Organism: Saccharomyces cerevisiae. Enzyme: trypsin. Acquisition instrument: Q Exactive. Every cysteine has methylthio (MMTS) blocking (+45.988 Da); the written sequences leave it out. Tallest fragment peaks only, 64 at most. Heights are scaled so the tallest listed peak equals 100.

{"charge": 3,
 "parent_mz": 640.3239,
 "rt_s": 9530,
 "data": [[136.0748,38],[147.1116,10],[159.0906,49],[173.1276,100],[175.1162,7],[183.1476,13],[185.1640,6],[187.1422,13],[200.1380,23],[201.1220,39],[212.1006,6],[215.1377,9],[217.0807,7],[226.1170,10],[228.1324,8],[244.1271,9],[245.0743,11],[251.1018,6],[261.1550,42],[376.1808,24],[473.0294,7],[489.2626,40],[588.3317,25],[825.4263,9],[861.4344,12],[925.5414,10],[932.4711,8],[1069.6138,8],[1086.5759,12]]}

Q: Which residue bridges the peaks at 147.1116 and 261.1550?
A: gap=114.0434; residue=asparagine (N); residue mass=114.0429

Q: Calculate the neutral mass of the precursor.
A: In daltons, 1917.950, from (m/z − 1.00728) × 3.

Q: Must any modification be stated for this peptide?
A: No.

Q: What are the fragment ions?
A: y(1) = 147.1116, y(2) = 261.1550, y(3) = 376.1808, y(4) = 489.2626, y(5) = 588.3317, y(7) = 861.4344, y(8) = 932.4711, b(2) = 201.1220, y(2)-NH3 = 244.1271, a(2) = 173.1276, DE-CO internal = 217.0807, DE internal = 245.0743, imm(W) = 159.0906

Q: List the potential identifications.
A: {"SLDEWDKLASWVIDNK": "99%"}

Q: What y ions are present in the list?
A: y1, y2, y3, y4, y5, y7 and y8.